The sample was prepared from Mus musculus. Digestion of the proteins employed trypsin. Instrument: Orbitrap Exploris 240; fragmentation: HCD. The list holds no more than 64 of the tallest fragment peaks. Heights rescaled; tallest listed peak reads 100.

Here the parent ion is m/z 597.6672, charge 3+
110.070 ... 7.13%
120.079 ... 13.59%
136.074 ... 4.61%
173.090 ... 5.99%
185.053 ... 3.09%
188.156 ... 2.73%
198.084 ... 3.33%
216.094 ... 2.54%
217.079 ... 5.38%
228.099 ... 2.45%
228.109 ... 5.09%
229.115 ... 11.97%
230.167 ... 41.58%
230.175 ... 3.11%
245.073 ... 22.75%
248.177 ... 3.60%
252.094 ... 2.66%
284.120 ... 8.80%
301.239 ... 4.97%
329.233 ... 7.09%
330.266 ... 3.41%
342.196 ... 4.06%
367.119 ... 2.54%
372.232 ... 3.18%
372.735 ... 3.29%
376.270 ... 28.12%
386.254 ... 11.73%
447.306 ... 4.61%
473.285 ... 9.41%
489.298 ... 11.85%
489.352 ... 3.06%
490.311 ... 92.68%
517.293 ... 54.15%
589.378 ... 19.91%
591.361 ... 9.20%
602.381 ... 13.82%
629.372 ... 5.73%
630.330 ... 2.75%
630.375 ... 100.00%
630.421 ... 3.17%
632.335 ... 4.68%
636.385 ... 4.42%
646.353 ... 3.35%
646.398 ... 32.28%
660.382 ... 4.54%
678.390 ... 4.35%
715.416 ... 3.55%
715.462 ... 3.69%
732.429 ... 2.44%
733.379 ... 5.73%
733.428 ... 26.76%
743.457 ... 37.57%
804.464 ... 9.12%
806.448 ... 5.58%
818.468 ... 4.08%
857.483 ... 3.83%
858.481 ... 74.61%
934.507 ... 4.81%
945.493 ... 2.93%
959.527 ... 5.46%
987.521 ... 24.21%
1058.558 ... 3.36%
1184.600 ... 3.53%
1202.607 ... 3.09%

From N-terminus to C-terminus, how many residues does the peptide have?
13 residues.

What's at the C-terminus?
Lysine (K)

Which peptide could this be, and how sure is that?
[TMT6plex]-VGMLLDEASGVNK[TMT6plex]
Confidence in the match: 99%
Next best: none

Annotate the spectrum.
b4	630.375
y2	490.311
b6	858.481
b3	517.293
cleaved tag	230.167
b5	743.457
y4	646.398
y1	376.270
y5	733.428
b7	987.521
int DE	245.073
y3	589.378
a4	602.381
int LD	229.115
a3	489.298
b2	386.254
y2-17	473.285
y6	804.464
b1	329.233
y4-17	629.372
a7	959.527
int DE-28	217.079
a1	301.239
int LLD	342.196
a5	715.462
y5-18	715.416
b10-18	1184.600
b8	1058.558
int ASG-18	198.084
b10	1202.607
int ASG	216.094

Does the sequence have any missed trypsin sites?
Count: 0.

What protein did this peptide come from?
Exosome complex component 10 (Exosc10, P56960), residues 124 to 136.

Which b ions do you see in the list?
b1, b2, b3, b4, b5, b6, b7, b8 and b10.

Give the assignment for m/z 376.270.
Peak at m/z 376.270, assigned y1: the last residue (K), charge 1+.